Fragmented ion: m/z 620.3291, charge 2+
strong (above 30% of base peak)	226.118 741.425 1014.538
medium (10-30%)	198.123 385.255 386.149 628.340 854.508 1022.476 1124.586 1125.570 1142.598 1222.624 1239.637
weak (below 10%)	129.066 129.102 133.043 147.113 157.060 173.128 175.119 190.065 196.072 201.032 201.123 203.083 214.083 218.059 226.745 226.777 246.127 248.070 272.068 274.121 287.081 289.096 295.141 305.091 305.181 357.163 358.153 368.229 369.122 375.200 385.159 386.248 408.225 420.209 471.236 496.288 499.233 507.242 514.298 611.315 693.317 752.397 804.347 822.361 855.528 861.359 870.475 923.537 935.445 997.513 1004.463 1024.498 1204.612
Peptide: PQC[Carbamidomethyl]ILNEPLR
Certainty: 99%
Lower-ranked matches: -
Modifications: carbamidomethylation on C3; Theoretical neutral mass: 1238.6441 Da; Error: -0.4 ppm; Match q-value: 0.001; Precursor neutral mass: 1238.644 Da; Residues the ladder does not order: P8-L9
Ions assigned:
y(1): 175.119
y(3): 385.255
y(4): 514.298
y(5): 628.340
y(6): 741.425
y(7): 854.508
y(8): 1014.538
y(9): 1142.598
b(2): 226.118
b(3): 386.149
b(4): 499.233
y(3)-NH3: 368.229
y(4)-H2O: 496.288
y(8)-NH3: 997.513
y(9)-H2O: 1124.586
y(9)-NH3: 1125.570
b(3)-NH3: 369.122
a(2): 198.123
a(3): 358.153
a(4): 471.236
internal C[Carbamidomethyl]I-CO: 246.127
internal C[Carbamidomethyl]I: 274.121
internal QC[Carbamidomethyl]: 289.096
C(cam) immonium: 133.043

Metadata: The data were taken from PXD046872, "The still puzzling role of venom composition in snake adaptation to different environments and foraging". Sample details: material: venom (pooled per species); extract: in-solution tryptic digest (FASP); setting: wild-caught, Amazon rainforest. Peptides were produced with trypsin as the protease. Instrument for these spectra: Orbitrap Exploris 480.